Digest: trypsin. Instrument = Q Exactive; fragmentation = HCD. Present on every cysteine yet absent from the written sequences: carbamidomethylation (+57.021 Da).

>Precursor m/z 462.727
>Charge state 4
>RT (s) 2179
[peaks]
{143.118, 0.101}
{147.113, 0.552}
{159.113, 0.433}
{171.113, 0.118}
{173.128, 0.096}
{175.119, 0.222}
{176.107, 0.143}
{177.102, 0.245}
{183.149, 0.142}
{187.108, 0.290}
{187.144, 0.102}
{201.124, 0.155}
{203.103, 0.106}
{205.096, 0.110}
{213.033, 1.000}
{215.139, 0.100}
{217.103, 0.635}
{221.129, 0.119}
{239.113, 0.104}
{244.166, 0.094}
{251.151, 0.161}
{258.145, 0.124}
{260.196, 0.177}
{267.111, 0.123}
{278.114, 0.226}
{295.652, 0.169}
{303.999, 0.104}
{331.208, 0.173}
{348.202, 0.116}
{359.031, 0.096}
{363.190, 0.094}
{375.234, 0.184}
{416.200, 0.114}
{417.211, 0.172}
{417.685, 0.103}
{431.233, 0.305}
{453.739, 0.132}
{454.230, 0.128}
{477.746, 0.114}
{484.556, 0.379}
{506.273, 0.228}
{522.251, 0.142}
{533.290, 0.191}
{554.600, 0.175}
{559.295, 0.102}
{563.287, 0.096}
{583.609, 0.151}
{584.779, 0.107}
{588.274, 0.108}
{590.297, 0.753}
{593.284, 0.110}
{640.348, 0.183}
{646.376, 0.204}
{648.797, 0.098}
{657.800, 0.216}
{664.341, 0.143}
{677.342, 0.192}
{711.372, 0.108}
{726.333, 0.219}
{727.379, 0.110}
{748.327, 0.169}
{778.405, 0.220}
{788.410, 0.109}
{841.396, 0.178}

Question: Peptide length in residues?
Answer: 17 residues long.

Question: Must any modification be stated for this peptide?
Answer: No, nothing to report.

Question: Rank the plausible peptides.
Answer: VSPLHEACLGGHPSCVK (confidence 0.99)

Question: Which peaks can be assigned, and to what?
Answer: {"y1 +K": 147.113, "y5": 590.297, "y5++": 295.652, "y8 +GGH": 841.396, "y9++ +L": 477.746, "y11++ +AC": 593.284, "y12++ +E": 657.800, "y13++ +H": 726.333, "y13+++": 484.556, "y14+++ +L": 522.251, "y15+++ +P": 554.600, "y15++++": 416.200, "y16+++ +S": 583.609, "b2 +VS": 187.108, "y12-H2O++": 648.797, "a2": 159.113, "internal PLH": 348.202}